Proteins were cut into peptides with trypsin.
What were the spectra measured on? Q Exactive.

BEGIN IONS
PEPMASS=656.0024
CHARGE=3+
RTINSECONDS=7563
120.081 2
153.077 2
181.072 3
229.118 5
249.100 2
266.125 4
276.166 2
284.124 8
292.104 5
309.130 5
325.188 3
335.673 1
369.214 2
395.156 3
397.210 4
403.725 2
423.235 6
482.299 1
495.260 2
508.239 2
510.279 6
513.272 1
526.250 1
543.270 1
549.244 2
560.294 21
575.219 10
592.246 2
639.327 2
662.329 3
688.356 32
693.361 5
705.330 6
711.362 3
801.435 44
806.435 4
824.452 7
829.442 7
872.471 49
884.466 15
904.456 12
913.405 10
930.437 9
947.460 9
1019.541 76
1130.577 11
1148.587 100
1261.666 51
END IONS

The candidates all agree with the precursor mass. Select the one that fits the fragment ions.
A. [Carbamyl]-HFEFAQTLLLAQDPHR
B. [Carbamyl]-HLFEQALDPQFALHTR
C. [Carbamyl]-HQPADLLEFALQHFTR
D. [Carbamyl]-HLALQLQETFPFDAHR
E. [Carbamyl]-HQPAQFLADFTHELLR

C fits best. b and y ion matches: 2 for A, 3 for B, 16 for C, 1 for D and 4 for E.

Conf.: 0.85
Fragment ions: 120.081 is imm F; 153.077 is a1; 181.072 is b1; 229.118 is int(DL); 266.125 is int(QH); 276.166 is y2; 284.124 is int(PAD); 292.104 is b2-NH3; 309.130 is b2; 335.673 is y5-H2O++; 397.210 is int(PADL); 423.235 is y3; 510.279 is y8++; 543.270 is y4-NH3; 560.294 is y4; 575.219 is b5-NH3; 592.246 is b5; 688.356 is y5; 705.330 is b6; 801.435 is y6; 829.442 is y14++; 872.471 is y7; 884.466 is y15-H2O++; 930.437 is b8-NH3; 947.460 is b8; 1019.541 is y8; 1130.577 is y9-H2O; 1148.587 is y9; 1261.666 is y10